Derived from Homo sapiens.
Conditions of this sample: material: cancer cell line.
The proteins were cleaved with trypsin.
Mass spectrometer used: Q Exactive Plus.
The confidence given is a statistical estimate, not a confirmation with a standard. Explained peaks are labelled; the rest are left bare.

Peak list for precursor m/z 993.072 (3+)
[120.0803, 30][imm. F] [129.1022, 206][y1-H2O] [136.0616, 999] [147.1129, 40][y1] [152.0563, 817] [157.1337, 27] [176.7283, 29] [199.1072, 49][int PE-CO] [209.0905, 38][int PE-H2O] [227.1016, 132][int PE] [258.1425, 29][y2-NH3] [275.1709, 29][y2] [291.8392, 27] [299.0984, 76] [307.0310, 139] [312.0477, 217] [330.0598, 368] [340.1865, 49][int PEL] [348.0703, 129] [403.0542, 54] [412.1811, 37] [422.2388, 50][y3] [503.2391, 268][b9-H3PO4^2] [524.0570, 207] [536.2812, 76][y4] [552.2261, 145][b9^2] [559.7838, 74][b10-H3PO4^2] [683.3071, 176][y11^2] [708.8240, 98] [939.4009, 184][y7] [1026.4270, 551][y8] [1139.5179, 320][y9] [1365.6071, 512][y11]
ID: KNS(+79.97)VHEQEAINS(+79.97)DPELSNC(+57.02)ENFQK [90%]
Mods: phosphorylation on S3, phosphorylation on S12 and carbamidomethylation on C19 | Monoisotopic mass: 2976.1998 Da | Organism: Homo sapiens | Measured neutral mass: 2976.194 Da | Order not shown by the fragments: K1-A9, I10-D13, P14-E15, N18-E20